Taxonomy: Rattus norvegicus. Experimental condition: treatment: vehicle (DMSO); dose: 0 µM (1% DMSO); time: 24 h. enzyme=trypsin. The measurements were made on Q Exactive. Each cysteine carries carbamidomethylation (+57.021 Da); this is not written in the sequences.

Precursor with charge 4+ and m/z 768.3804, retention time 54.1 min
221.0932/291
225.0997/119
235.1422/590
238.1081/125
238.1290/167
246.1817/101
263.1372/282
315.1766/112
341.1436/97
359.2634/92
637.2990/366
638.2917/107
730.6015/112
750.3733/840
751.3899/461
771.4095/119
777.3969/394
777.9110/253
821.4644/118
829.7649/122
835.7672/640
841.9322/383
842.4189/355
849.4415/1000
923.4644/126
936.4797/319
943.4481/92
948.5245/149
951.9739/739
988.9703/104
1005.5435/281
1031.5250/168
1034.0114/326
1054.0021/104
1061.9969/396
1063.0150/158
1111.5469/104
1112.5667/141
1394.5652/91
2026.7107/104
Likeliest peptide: DLDHGVLVVGYGYEGTDSNKDKYWLVK (fairly confident, 90%)
Elemental formula: C140H208N34O44 | Share of listed intensity explained: 50% | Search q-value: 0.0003 | Order not fixed by the main ion series: D1-V6, G15-W24, V26-K27
Identified fragments:
221.0932  int GY
246.1817  y2+
359.2634  y3+
637.2990  b6+
750.3733  b7+
777.3969  y13++
841.9322  y14++
849.4415  b8+
923.4644  y15++
943.4481  y16-NH3++
948.5245  b9+
951.9739  y16++
1005.5435  b10+
1061.9969  y18++
1111.5469  y19++